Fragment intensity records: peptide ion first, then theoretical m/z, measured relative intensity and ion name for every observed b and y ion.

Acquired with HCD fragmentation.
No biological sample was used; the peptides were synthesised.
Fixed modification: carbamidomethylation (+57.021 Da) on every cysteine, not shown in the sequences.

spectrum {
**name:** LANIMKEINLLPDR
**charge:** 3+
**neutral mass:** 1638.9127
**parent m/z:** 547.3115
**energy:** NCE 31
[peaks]
mz=175.119 int=38.7 "y1", mz=185.128 int=26.3 "b2", mz=194.103 int=3.9 "y3²⁺", mz=299.171 int=17.8 "b3", mz=387.199 int=100.0 "y3",
mz=500.283 int=36.4 "y4", mz=549.319 int=12.6 "y9²⁺", mz=613.367 int=19.1 "y5", mz=614.840 int=27.8 "y10²⁺", mz=671.382 int=7.1 "y11²⁺",
mz=671.391 int=7.1 "b6", mz=727.410 int=23.4 "y6", mz=728.403 int=57.7 "y12²⁺", mz=763.922 int=30.2 "y13²⁺", mz=800.433 int=16.6 "b7",
mz=840.494 int=16.4 "y7", mz=969.536 int=20.9 "y8", mz=1027.560 int=14.3 "b9", mz=1097.631 int=7.7 "y9", mz=1140.645 int=5.6 "b10",
mz=1228.672 int=6.3 "y10"
}

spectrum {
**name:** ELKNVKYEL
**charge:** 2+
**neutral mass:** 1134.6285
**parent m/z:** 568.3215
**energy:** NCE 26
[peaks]
mz=132.102 int=29.3 "y1", mz=243.134 int=95.0 "b2", mz=261.145 int=25.7 "y2", mz=424.208 int=21.3 "y3", mz=438.253 int=15.5 "b7²⁺",
mz=447.258 int=100.0 "y7²⁺", mz=485.272 int=21.6 "b4", mz=502.774 int=59.9 "b8²⁺", mz=503.800 int=71.5 "y8²⁺", mz=552.303 int=39.8 "y4",
mz=584.340 int=22.9 "b5", mz=651.371 int=28.4 "y5", mz=712.435 int=19.4 "b6", mz=765.414 int=63.8 "y6", mz=875.499 int=26.2 "b7",
mz=893.509 int=50.0 "y7", mz=1004.541 int=17.4 "b8"
}

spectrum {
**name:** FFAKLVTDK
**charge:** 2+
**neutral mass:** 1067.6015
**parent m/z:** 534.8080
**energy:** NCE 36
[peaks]
mz=147.113 int=31.0 "y1", mz=262.140 int=27.7 "y2", mz=295.144 int=45.2 "b2", mz=352.221 int=8.4 "y6²⁺", mz=363.187 int=47.7 "y3",
mz=366.181 int=9.7 "b3", mz=387.740 int=9.7 "y7²⁺", mz=461.274 int=30.2 "y8²⁺", mz=462.256 int=37.8 "y4", mz=494.276 int=5.2 "b4",
mz=575.340 int=46.7 "y5", mz=607.360 int=12.3 "b5", mz=703.435 int=36.8 "y6", mz=706.429 int=6.5 "b6", mz=774.472 int=100.0 "y7",
mz=921.540 int=23.6 "y8"
}

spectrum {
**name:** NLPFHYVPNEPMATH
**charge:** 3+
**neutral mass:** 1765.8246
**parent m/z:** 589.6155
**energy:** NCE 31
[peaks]
mz=156.077 int=78.6 "y1", mz=228.134 int=34.3 "b2", mz=257.124 int=30.5 "y2", mz=278.631 int=41.5 "y5²⁺", mz=325.187 int=4.0 "b3",
mz=328.162 int=23.4 "y3", mz=386.692 int=3.1 "b6²⁺", mz=436.227 int=3.8 "b7²⁺", mz=448.700 int=35.6 "y8²⁺", mz=459.202 int=17.5 "y4",
mz=556.255 int=100.0 "y5", mz=609.314 int=7.7 "b5", mz=648.296 int=21.3 "y11²⁺", mz=685.297 int=6.5 "y6", mz=721.830 int=2.6 "y12²⁺",
mz=770.356 int=25.1 "y13²⁺", mz=772.378 int=18.8 "b6", mz=799.340 int=13.0 "y7", mz=871.446 int=35.0 "b7", mz=896.393 int=70.0 "y8",
mz=995.461 int=12.9 "y9", mz=1082.542 int=5.8 "b9", mz=1158.525 int=10.8 "y10", mz=1211.584 int=4.3 "b10"
}

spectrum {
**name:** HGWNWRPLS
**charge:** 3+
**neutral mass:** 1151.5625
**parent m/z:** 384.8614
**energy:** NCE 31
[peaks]
mz=106.050 int=6.7 "y1", mz=110.071 int=100.0 "imm(H)", mz=195.088 int=41.5 "b2", mz=316.187 int=2.4 "y3", mz=381.167 int=7.6 "b3",
mz=419.199 int=19.2 "b6²⁺", mz=467.725 int=4.6 "b7²⁺", mz=472.288 int=7.6 "y4", mz=495.210 int=10.7 "b4", mz=524.267 int=3.2 "b8²⁺",
mz=681.289 int=3.4 "b5"
}

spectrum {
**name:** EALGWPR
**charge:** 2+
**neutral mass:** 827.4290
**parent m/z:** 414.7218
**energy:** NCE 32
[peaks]
mz=175.119 int=12.9 "y1", mz=201.087 int=12.7 "b2", mz=258.140 int=0.2 "y4²⁺", mz=272.172 int=60.0 "y2", mz=314.171 int=0.2 "b3",
mz=314.682 int=2.2 "y5²⁺", mz=371.193 int=0.2 "b4", mz=458.251 int=18.5 "y3", mz=515.273 int=100.0 "y4", mz=628.357 int=32.1 "y5",
mz=699.394 int=4.3 "y6"
}

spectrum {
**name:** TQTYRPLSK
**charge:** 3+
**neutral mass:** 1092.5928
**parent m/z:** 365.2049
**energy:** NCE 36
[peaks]
mz=147.113 int=91.5 "y1", mz=222.644 int=4.6 "y4²⁺", mz=230.114 int=31.2 "b2", mz=234.145 int=100.0 "y2", mz=300.695 int=4.5 "y5²⁺",
mz=347.229 int=15.5 "y3", mz=382.227 int=12.5 "y6²⁺", mz=432.751 int=6.1 "y7²⁺", mz=444.282 int=38.7 "y4", mz=600.383 int=31.2 "y5",
mz=763.446 int=37.2 "y6", mz=864.494 int=9.3 "y7"
}

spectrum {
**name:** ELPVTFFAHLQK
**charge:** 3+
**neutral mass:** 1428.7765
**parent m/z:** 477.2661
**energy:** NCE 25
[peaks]
mz=147.113 int=3.9 "y1", mz=243.134 int=14.6 "b2", mz=263.161 int=2.2 "y4²⁺", mz=275.171 int=2.8 "y2", mz=298.679 int=0.9 "y5²⁺",
mz=340.187 int=0.3 "b3", mz=372.214 int=3.5 "y6²⁺", mz=388.255 int=5.1 "y3", mz=445.748 int=8.2 "y7²⁺", mz=496.272 int=42.6 "y8²⁺",
mz=521.771 int=2.3 "b9²⁺", mz=525.314 int=5.6 "y4", mz=540.303 int=0.1 "b5", mz=545.806 int=17.2 "y9²⁺", mz=594.332 int=100.0 "y10²⁺",
mz=596.352 int=7.0 "y5", mz=650.874 int=0.5 "y11²⁺", mz=687.371 int=0.1 "b6", mz=743.420 int=10.4 "y6", mz=890.488 int=6.2 "y7",
mz=991.536 int=18.7 "y8", mz=1042.536 int=0.9 "b9", mz=1090.604 int=1.9 "y9"
}

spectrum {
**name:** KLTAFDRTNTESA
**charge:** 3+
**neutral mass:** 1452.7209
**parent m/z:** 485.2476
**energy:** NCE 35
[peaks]
mz=172.121 int=0.1 "b3²⁺", mz=177.087 int=100.0 "y2", mz=242.186 int=16.8 "b2", mz=306.130 int=0.5 "y3", mz=343.234 int=4.2 "b3",
mz=414.271 int=6.4 "b4", mz=416.737 int=1.9 "b7²⁺", mz=467.261 int=2.3 "b8²⁺", mz=524.283 int=11.9 "b9²⁺", mz=574.807 int=13.5 "b10²⁺",
mz=606.778 int=0.3 "y11²⁺", mz=639.328 int=11.3 "b11²⁺", mz=663.320 int=0.3 "y12²⁺", mz=676.366 int=0.9 "b6", mz=682.844 int=2.7 "b12²⁺",
mz=832.468 int=0.3 "b7", mz=1047.558 int=0.2 "b9"
}

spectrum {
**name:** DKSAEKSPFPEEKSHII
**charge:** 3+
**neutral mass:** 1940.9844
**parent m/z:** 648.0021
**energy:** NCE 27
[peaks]
mz=132.102 int=9.6 "y1", mz=244.129 int=28.9 "b2", mz=245.186 int=11.4 "y2", mz=331.161 int=7.9 "b3", mz=402.198 int=13.2 "b4",
mz=476.759 int=75.8 "y8²⁺", mz=495.748 int=32.3 "b9²⁺", mz=531.241 int=6.2 "b5", mz=544.275 int=9.0 "b10²⁺", mz=598.819 int=8.2 "y10²⁺",
mz=608.796 int=6.5 "b11²⁺", mz=642.335 int=87.0 "y11²⁺", mz=659.336 int=6.5 "b6", mz=706.383 int=9.1 "y12²⁺", mz=726.414 int=8.5 "y6",
mz=746.368 int=10.1 "b7", mz=770.904 int=9.3 "y13²⁺", mz=806.422 int=20.0 "y14²⁺", mz=849.410 int=18.8 "b15²⁺", mz=849.938 int=100.0 "y15²⁺",
mz=952.510 int=51.7 "y8", mz=990.489 int=23.6 "b9"
}